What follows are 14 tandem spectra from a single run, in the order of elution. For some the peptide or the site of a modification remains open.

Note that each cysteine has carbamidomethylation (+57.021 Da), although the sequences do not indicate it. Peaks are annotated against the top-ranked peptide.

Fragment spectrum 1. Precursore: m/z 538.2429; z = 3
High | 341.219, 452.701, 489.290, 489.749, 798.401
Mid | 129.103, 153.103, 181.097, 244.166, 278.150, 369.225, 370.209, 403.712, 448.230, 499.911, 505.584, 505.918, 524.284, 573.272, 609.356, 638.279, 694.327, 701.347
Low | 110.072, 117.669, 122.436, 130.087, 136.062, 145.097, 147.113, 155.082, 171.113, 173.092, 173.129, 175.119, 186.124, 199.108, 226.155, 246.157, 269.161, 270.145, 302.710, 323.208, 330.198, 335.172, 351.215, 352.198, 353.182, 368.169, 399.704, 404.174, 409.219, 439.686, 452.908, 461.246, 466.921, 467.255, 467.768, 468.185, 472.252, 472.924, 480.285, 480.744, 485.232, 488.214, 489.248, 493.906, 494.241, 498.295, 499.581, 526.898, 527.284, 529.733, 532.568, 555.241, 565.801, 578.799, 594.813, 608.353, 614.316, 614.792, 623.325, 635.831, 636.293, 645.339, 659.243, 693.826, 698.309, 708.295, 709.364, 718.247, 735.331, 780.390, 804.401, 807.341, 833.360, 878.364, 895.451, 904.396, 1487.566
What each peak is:
129.103 → y1-H2O
130.087 → y1-NH3
147.113 → y1
186.124 → b2
226.155 → y2-H2O
244.166 → y2
269.161 → b3-H2O
270.145 → b3-NH3
370.209 → b4-H3PO4
468.185 → b4
505.584 → precursor-H3PO4^3
505.918 → precursor-H3PO4^3 13C
524.284 → y10-H3PO4^2
532.568 → precursor-NH3^3
573.272 → y10^2
614.792 → y11-H3PO4^2
636.293 → b12-H3PO4^2
693.826 → y13-H3PO4^2
708.295 → y6
Putative peptide: KGTT[Phospho]PPRSPEAS[Phospho]PK - medium, 80%; or KGTT[Phospho]PPRS[Phospho]PEASPK - very low, 5%
Same sequence; the site is what is uncertain.

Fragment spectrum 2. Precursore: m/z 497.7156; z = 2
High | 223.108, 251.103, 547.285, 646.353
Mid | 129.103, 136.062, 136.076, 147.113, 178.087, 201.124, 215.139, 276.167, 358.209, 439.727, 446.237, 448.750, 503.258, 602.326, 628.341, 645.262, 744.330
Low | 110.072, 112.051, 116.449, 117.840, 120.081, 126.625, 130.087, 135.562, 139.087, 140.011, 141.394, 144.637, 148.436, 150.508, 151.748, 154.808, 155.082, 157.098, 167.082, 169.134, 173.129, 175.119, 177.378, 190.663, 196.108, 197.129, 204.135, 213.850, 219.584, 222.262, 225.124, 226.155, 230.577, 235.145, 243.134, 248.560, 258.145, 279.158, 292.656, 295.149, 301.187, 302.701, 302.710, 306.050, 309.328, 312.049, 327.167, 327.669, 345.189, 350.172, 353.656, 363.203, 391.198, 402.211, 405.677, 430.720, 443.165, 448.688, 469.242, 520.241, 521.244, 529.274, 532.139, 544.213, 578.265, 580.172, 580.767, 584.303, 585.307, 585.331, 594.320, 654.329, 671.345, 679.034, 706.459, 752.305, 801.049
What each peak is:
136.076 → Imm-Y
173.129 → internal-VT-CO
175.119 → y1
201.124 → internal-VT
223.108 → a2
251.103 → b2
276.167 → y2
345.189 → y3-H3PO4
350.172 → b3
443.165 → y3
446.237 → y4-H3PO4
544.213 → y4
547.285 → y5-H3PO4
645.262 → y5
646.353 → y6-H3PO4
744.330 → y6
Putative peptide: SYVTTS[Phospho]TR - medium, 70%; or SYVTT[Phospho]STR - very low, 25%
Same sequence; the site is what is uncertain.

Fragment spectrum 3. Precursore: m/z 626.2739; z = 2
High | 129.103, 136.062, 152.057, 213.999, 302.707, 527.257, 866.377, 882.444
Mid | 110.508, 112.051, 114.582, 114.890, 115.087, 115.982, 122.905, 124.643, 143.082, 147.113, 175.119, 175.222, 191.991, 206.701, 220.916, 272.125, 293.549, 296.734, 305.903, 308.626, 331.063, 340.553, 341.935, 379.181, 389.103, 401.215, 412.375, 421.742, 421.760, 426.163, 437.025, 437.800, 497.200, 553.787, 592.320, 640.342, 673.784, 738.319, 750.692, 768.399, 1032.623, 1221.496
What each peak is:
115.087 → a2
143.082 → b2
175.119 → y1
272.125 → b3
401.215 → y3
426.163 → b5-NH3
497.200 → b6-NH3
527.257 → y5-H3PO4
640.342 → y6-H3PO4
738.319 → y6
768.399 → y8-H3PO4
866.377 → y8
882.444 → y9-H3PO4
Putative peptide: AAENGALGS[Phospho]PER - high, 99%
Share of listed intensity explained: 31%

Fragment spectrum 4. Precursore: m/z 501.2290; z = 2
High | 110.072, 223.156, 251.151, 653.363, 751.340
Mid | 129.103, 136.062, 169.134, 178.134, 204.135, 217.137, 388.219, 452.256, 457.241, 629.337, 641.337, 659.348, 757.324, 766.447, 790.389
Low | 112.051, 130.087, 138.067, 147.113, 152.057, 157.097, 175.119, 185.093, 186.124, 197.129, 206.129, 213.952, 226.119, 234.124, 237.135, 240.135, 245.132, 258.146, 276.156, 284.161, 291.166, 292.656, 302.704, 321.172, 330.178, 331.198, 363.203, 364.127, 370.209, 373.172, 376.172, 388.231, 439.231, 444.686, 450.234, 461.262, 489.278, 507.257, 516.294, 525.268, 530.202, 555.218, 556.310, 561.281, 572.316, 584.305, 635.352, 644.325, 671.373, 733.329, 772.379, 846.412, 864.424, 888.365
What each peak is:
175.119 → y1
217.137 → a2
245.132 → b2
330.178 → y6-H3PO4^2
388.231 → y3
444.686 → y7^2
489.278 → y4
572.316 → y5-H3PO4
659.348 → y6-H3PO4
757.324 → y6
790.389 → y7-H3PO4
888.365 → y7
Putative peptide: IMST[Phospho]TNVR - low, 55%; or IMS[Phospho]TTNVR - very low, 30%
Same sequence; the site is what is uncertain.

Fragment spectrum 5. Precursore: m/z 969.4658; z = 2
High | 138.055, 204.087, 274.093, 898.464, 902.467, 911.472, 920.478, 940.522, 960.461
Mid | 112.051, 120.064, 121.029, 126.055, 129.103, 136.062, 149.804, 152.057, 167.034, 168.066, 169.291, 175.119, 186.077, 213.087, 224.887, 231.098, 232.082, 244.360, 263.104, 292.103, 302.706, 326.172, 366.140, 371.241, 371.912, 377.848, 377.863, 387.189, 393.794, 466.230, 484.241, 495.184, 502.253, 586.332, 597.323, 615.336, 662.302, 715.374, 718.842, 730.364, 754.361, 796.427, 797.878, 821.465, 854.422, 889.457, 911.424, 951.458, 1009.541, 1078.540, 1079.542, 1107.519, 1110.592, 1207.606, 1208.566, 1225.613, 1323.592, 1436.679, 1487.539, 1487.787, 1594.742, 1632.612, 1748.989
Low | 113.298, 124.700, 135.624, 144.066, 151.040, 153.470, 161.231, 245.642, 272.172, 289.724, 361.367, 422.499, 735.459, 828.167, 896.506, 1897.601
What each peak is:
175.119 → y1
213.087 → b2-H2O
231.098 → b2
326.172 → b3-H2O
371.241 → y3
387.189 → internal-SAID
484.241 → b5-H2O
502.253 → b5
586.332 → y5
597.323 → b6-H2O
615.336 → b6
662.302 → y11^2
715.374 → y6
718.842 → y12^2
730.364 → b7
754.361 → y13^2
797.878 → y14^2
854.422 → y15^2
920.478 → precursor-H3PO4^2
940.522 → y8
960.461 → precursor-H2O^2
1009.541 → y9-H3PO4
1107.519 → y9
1110.592 → y10-H3PO4
1208.566 → y10
1225.613 → y11-H3PO4
1323.592 → y11
1436.679 → y12
1594.742 → y14
Putative peptide: ETISAIDTS[Phospho]PKENTPVR - high, 98%
Share of listed intensity explained: 39%

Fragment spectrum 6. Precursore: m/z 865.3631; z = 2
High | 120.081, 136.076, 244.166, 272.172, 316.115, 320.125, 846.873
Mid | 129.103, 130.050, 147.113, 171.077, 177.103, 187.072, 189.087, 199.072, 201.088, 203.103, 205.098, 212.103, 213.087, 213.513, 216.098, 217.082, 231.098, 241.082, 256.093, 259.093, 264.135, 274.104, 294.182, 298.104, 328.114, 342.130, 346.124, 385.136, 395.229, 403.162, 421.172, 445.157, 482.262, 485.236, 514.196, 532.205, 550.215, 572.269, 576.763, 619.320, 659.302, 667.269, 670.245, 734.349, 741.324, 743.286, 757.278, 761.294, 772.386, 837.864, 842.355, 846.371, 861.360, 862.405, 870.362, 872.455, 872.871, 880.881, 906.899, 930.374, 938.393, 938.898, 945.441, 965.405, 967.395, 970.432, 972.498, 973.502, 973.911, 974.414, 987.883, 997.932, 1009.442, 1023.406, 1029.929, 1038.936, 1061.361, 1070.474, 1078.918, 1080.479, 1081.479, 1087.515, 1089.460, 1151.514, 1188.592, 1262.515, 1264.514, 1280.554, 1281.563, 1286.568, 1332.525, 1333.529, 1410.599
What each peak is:
129.103 → y1-H2O
130.050 → b1
147.113 → y1
231.098 → a2
241.082 → b2-H2O
244.166 → y2
256.093 → internal-GES-H2O
259.093 → b2
274.104 → internal-GES
298.104 → b3-H2O
316.115 → b3
445.157 → b4
485.236 → y5-H3PO4
572.269 → y6-H3PO4
659.302 → y7-H3PO4
670.245 → y6
743.286 → b7-H2O
757.278 → y7
761.294 → b7
772.386 → y8-H3PO4
842.355 → b8-H2O
870.362 → y8
972.498 → y10-H3PO4
1070.474 → y10
Putative peptide: [Acetyl]-SEGESQTVLSSGS[Phospho]DPK - fairly high, 85%; or [Acetyl]-SEGESQTVLSS[Phospho]GSDPK - very low, 10%
Same sequence; the site is what is uncertain.
Share of listed intensity explained: 28%

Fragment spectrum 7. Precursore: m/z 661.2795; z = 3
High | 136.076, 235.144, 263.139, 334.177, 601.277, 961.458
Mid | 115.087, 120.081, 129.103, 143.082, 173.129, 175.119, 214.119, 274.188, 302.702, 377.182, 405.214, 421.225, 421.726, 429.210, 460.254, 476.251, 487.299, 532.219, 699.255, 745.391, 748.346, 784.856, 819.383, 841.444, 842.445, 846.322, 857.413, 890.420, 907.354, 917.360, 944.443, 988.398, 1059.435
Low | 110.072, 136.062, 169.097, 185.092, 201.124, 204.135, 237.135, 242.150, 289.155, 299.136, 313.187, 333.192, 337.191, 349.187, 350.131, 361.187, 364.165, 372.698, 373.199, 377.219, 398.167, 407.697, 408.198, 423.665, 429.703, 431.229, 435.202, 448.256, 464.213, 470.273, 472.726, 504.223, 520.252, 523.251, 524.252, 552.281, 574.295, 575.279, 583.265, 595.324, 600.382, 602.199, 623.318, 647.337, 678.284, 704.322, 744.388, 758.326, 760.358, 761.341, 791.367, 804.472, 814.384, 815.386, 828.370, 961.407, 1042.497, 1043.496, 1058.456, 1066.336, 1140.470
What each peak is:
115.087 → a2
143.082 → b2
175.119 → y1
274.188 → y2
299.136 → b4-H3PO4
429.210 → y8^2
460.254 → y4
464.213 → y9-NH3^2
472.726 → y9^2
574.295 → y5
760.358 → y7
784.856 → y15-NH3^2
857.413 → y8
907.354 → b9
944.443 → y9
1058.456 → y10-NH3
Putative peptide: AASS[Phospho]PDGQLMSPGENGEVR - medium, 75%; or AAS[Phospho]SPDGQLMSPGENGEVR - very low, 15%
Same sequence; the site is what is uncertain.

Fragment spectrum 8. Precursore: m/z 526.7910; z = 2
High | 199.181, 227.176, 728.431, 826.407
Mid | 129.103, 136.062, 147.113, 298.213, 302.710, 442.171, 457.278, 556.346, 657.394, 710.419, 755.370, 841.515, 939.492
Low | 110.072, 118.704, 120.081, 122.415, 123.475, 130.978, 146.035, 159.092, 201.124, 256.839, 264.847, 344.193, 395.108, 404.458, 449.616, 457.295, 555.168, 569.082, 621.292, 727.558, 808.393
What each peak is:
129.103 → y1-H2O
147.113 → y1
199.181 → a2
201.124 → internal-TV
227.176 → b2
298.213 → b3
344.193 → y3-H3PO4
442.171 → y3
457.278 → y4-H3PO4
556.346 → y5-H3PO4
657.394 → y6-H3PO4
728.431 → y7-H3PO4
755.370 → y6
808.393 → y7-H2O
826.407 → y7
841.515 → y8-H3PO4
939.492 → y8
Putative peptide: LLATVLS[Phospho]QK - high, 99%
Share of listed intensity explained: 81%

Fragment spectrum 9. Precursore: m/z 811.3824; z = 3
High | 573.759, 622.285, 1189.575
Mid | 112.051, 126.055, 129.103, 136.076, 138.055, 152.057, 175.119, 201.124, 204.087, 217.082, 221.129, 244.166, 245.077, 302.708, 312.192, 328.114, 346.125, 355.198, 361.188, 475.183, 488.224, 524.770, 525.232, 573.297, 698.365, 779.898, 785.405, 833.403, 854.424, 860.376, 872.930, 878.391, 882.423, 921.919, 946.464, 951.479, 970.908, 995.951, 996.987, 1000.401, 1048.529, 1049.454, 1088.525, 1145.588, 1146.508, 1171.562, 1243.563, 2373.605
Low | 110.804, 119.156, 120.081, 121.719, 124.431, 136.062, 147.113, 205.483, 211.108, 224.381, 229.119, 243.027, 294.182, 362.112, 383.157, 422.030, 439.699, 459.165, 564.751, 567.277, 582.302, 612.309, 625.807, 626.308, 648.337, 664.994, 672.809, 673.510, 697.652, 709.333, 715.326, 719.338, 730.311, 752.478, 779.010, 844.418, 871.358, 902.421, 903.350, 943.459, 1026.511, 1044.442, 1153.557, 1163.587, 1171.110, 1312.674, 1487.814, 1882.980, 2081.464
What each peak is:
129.103 → y1-H2O
136.076 → Imm-Y
147.113 → y1
201.124 → a2
211.108 → b2-H2O
217.082 → internal-DE-CO
229.119 → b2
244.166 → y2
245.077 → internal-DE
294.182 → internal-PLT-H2O
312.192 → internal-PLT
355.198 → y3-H2O
362.112 → internal-PPS[Phospho]
439.699 → b7^2
459.165 → internal-PPPS[Phospho]
488.224 → b8^2
524.770 → y10-H3PO4^2
525.232 → y9^2
564.751 → y10-H2O^2
573.297 → y11-H3PO4^2
573.759 → y10^2
622.285 → y11^2
672.809 → y12^2
715.326 → b6
785.405 → y7
854.424 → y8-H3PO4
860.376 → b7-H2O
878.391 → b7
951.479 → y9-H3PO4
1048.529 → y10-H3PO4
1049.454 → y9
1088.525 → b9
1145.588 → y11-H3PO4
1146.508 → y10
1171.562 → b10-H2O
1189.575 → b10
1243.563 → y11
Putative peptide: EVQDKDYPLTPPPS[Phospho]PTVDEPK - high, 99%
Share of listed intensity explained: 58%

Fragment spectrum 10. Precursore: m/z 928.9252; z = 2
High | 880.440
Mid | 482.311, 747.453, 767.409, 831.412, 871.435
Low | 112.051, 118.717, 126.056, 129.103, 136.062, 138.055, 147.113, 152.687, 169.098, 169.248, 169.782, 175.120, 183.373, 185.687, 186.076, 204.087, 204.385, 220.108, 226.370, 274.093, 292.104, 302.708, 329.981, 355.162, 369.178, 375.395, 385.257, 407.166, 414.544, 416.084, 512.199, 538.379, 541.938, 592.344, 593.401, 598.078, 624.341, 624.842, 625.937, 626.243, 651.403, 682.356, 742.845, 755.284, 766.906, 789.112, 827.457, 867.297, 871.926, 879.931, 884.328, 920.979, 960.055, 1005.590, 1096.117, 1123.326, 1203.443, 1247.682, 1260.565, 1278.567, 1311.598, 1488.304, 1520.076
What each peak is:
175.120 → y1
385.257 → y3
482.311 → y4
512.199 → b5-H3PO4
624.341 → y11^2
626.243 → b6-H3PO4
747.453 → y7
755.284 → b7-H3PO4
766.906 → y14^2
879.931 → precursor-H3PO4^2
884.328 → b8-H3PO4
1247.682 → y11
Putative peptide: [Acetyl]-S[Phospho]DGLDNEEKPPAPPLR - high, 99%
Share of listed intensity explained: 18%

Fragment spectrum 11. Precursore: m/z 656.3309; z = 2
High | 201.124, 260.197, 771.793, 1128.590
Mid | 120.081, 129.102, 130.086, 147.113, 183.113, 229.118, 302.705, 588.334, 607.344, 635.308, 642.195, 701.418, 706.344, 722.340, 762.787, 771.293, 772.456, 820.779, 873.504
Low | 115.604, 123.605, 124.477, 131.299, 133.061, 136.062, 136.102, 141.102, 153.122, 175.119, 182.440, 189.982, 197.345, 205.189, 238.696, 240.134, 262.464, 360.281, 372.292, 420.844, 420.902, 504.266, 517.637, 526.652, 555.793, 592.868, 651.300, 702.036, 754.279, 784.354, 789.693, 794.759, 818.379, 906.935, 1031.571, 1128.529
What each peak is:
129.102 → y1-H2O
130.086 → y1-NH3
147.113 → y1
183.113 → b2-H3PO4
240.134 → b3-H3PO4
260.197 → y2
588.334 → y5
607.344 → precursor-H3PO4^2
701.418 → y6
772.456 → y7
873.504 → y8
1031.571 → y10
Putative peptide: IS[Phospho]GTTALQEALK - fairly high, 85%; or ISGT[Phospho]TALQEALK - very low, 10%
Same sequence; the site is what is uncertain.
Share of listed intensity explained: 27%

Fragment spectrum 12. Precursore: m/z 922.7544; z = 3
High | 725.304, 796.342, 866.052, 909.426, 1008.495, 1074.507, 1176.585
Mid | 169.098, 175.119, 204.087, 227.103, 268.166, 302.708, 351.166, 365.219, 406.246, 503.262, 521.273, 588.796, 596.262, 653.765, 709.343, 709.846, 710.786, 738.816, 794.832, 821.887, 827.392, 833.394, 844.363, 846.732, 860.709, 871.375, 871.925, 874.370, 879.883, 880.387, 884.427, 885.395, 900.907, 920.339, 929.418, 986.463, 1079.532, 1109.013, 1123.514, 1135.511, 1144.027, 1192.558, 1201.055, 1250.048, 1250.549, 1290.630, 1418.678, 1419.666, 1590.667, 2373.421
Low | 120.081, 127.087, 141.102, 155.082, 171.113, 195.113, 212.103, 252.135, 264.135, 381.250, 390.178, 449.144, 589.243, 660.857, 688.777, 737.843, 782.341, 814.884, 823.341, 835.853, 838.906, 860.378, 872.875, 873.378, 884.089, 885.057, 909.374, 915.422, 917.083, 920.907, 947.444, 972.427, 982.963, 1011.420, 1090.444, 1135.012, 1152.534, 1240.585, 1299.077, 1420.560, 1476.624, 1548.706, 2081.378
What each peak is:
120.081 → Imm-F
127.087 → internal-GP-CO
141.102 → internal-PA-CO
155.082 → internal-GP
169.098 → internal-PA
171.113 → b2
175.119 → y1
195.113 → internal-PP
212.103 → internal-NP
252.135 → internal-GPP
268.166 → b3
365.219 → b4
381.250 → internal-PAVL
449.144 → internal-PPSS[Phospho]
521.273 → b6-H3PO4
588.796 → y10^2
596.262 → y4
725.304 → y5
738.816 → b14^2
796.342 → y6
835.853 → b16-NH3^2
838.906 → y14^2
844.363 → b16^2
866.052 → y23^3
871.375 → b17-NH3^2
874.370 → b9
879.883 → b17^2
880.387 → b17^2 13C
885.057 → y24^3
885.395 → y24^3 13C
909.426 → y7
917.083 → precursor-NH3^3
920.907 → b18-NH3^2
929.418 → b18^2
1008.495 → y8
1074.507 → y19^2
1079.532 → y9
1090.444 → b11
1109.013 → y20-H3PO4^2
1152.534 → y21-H3PO4^2
1176.585 → y10
1201.055 → y22-H3PO4^2
1250.048 → y22^2
1250.549 → y22^2 13C
1290.630 → y11
1419.666 → y12
1476.624 → b14
1548.706 → y13
1590.667 → b15
Putative peptide: IGPPSS[Phospho]PSATDKEENPAVLAENCFR - fairly high, 95%
Share of listed intensity explained: 71%

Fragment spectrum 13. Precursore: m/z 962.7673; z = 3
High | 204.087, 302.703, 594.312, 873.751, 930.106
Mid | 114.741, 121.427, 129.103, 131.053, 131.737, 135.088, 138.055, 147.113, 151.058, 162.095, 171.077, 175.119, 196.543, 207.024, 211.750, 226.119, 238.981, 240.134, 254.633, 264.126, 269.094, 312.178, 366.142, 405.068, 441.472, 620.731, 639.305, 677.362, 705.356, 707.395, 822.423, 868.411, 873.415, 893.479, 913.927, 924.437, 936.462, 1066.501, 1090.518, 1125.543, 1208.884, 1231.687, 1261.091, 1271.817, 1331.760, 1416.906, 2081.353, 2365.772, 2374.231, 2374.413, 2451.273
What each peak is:
171.077 → b2-H3PO4
175.119 → y1
312.178 → y2
594.312 → y5
707.395 → y6
822.423 → y7
873.415 → y25^3
930.106 → precursor-H3PO4^3
936.462 → y8
1066.501 → b11-H3PO4
1125.543 → y21^2
1261.091 → y24^2
Putative peptide: S[Phospho]TPPSSAIDIDATGLDAEENDIPANHR - low, 45%; or ST[Phospho]PPSSAIDIDATGLDAEENDIPANHR - low, 40%
Same sequence; the site is what is uncertain.

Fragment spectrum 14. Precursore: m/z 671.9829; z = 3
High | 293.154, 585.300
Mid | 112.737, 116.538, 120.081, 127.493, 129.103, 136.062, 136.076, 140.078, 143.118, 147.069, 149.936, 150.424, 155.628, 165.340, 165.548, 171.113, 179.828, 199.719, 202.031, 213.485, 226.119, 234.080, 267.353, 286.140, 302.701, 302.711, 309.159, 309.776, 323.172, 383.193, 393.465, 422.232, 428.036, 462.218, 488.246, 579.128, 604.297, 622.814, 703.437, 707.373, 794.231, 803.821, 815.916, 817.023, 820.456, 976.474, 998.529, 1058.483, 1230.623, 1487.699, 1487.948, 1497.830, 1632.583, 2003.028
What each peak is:
143.118 → a2
171.113 → b2
286.140 → b3
293.154 → y5^2
323.172 → internal-PPQ
383.193 → b4
488.246 → y4
585.300 → y5
707.373 → b7
815.916 → y15-H3PO4^2
820.456 → b8
Putative peptide: GIDPPQVLS[Phospho]PDMVPPSER - fairly high, 90%
Share of listed intensity explained: 38%

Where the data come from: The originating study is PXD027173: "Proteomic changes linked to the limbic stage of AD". Taxon: Homo sapiens. Postmortem brain regions affected in the limbic stage of Alzheimer's disease (Braak III-IV) were compared with control brains by global proteomics, acetylation stoichiometry and phosphoproteomics. The regions are total hippocampus, CA1, entorhinal cortex and perirhinal cortex. Only 7 runs are deposited here, all from Alzheimer's disease tissue, mostly phosphoproteome runs. Sample conditions: material: brain tissue, hippocampal formation; clinical group: Alzheimer's disease (Braak stage III-IV); extract: Fe(III)-IMAC phosphopeptide enrichment. The peptides come from proteins digested with trypsin. Fragmentation was carried out by HCD, with Q Exactive HF as the instrument.